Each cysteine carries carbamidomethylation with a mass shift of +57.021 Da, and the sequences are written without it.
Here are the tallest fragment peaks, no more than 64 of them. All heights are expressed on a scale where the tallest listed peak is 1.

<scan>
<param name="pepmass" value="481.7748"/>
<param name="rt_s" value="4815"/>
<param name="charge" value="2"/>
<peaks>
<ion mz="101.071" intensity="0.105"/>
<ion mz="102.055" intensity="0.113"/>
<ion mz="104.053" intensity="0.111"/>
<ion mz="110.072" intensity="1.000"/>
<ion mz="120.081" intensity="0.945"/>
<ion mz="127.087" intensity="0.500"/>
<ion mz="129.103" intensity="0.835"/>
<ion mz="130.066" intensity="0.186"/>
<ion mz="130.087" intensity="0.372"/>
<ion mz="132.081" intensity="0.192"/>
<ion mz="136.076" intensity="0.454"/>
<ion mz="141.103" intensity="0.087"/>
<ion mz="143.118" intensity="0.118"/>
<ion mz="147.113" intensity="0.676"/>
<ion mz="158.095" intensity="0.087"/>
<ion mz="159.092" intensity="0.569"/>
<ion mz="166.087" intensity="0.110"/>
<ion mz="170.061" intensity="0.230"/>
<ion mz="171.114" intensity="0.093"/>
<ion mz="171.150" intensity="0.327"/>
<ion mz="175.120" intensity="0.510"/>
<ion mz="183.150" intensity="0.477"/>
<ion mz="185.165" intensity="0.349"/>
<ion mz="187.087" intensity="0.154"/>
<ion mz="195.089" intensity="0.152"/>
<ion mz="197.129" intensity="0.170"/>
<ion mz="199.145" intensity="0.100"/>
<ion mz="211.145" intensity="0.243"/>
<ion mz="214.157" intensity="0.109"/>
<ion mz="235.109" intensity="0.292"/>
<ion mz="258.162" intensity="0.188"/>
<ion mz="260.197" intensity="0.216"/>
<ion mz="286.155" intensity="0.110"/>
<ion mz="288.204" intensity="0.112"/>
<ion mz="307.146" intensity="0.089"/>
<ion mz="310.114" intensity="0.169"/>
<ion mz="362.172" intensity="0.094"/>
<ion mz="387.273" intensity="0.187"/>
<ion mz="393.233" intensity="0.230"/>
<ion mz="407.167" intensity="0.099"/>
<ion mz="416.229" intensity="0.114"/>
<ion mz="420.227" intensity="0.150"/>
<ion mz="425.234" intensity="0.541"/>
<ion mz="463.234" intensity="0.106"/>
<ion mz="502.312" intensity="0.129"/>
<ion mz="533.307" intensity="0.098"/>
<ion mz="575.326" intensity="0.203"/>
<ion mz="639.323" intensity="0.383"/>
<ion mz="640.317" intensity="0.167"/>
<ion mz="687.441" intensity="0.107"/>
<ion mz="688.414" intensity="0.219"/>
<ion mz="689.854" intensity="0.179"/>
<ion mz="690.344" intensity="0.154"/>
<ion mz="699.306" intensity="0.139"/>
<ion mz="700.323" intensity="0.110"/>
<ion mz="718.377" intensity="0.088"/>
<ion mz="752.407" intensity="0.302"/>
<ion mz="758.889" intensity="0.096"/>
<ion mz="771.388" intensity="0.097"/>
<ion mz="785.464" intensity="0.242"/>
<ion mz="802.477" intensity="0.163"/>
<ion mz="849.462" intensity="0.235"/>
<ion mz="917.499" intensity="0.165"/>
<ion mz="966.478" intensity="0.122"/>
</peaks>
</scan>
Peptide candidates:
#1 IPLTMLM(ox)K 50%
#2 IPLTM(ox)LMK 45%
Positional isomers that this scan does not fully resolve.
Source protein: Transferrin (692564, O97158)
Location: 144-151
Species: Bombyx mori
Neutral mass: 961.535 Da
Ion assignments (best match):
y1-H2O: 129.103
y1: 147.113
y7++: 425.234
a2: 183.150
y5: 639.323
y1-NH3: 130.087
y6: 752.407
b2: 211.145
y7-CH4SO: 785.464
y7: 849.462
y7-CH4SO++: 393.233
y6-CH4SO: 688.414
y5-CH4SO: 575.326
y7-H2O++: 416.229
M immonium: 104.053

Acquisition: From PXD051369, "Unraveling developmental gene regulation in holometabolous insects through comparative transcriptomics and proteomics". Source species: Bombyx mori. Experimental condition: material: whole animal; time: pupa, day 3 post-pupation; stage: pupa. The protein sample was treated with trypsin for digestion. The mass spectrometer used was Orbitrap Exploris 480, with HCD as the fragmentation method.